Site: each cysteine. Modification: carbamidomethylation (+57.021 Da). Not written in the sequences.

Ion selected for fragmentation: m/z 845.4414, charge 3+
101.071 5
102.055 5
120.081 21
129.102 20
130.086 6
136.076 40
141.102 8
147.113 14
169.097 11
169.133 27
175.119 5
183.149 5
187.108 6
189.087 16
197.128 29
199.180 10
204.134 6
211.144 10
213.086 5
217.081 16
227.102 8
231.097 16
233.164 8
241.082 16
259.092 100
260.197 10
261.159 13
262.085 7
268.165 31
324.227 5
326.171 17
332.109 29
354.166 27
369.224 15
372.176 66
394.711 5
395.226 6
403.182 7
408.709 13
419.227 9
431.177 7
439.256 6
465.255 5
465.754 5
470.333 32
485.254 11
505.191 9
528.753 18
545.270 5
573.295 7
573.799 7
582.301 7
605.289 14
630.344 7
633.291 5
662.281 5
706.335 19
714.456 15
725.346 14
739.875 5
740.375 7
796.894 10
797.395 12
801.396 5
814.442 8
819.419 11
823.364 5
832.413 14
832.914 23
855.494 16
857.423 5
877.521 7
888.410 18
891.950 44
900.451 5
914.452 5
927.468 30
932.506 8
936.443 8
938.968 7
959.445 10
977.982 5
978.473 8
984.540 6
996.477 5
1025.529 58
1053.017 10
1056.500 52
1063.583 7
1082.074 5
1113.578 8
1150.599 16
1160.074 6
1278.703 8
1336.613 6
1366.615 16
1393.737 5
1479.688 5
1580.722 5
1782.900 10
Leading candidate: EEIIPVAPEYDKSGEYPFPLIK (secure)
Mods: none | Precursor mass error: +1.2 ppm | Backbone bonds with an ion: 13 of 21 | Source protein: Medium-chain specific acyl-CoA dehydrogenase, mitochondrial (Acadm, P45952) | Protein's organism: Mus musculus | Order taken from the database: P5-V6, P8-Y10, K12-S13, G14-E15, P17-F18, P19-L20
Annotated peaks: 259.092: b2; 372.176: b3; 1025.529: y18^2+; 891.950: y15^2+; 136.076: imm(Y); 470.333: y4; 268.165: PVA internal; 927.468: y16^2+; 197.128: PV internal; 169.133: PV-CO internal; 354.166: b3-H2O; 120.081: imm(F); 129.102: y1-H2O; 231.097: a2; 241.082: b2-H2O; 714.456: y6; 147.113: y1; 485.254: b4; 169.097: AP internal; 1782.900: y15; 211.144: IP internal; 260.197: y2; 505.191: PEYD internal; 1278.703: y11; 227.102: PE internal; 141.102: AP-CO internal; 1063.583: y9; 877.521: y7; 130.086: y1-NH3; 439.256: y7^2+; 633.291: PEYDK internal; 1082.074: y19^2+; 1393.737: y12; 324.227: IIP internal; 183.149: IP-CO internal; 102.055: a1

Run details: The sample material stems from Mus musculus. Experimental condition: genotype: wild type; material: skeletal muscle; extract: integral membrane fraction (carbonate-extracted); time: adult. Proteins were cut into peptides with trypsin.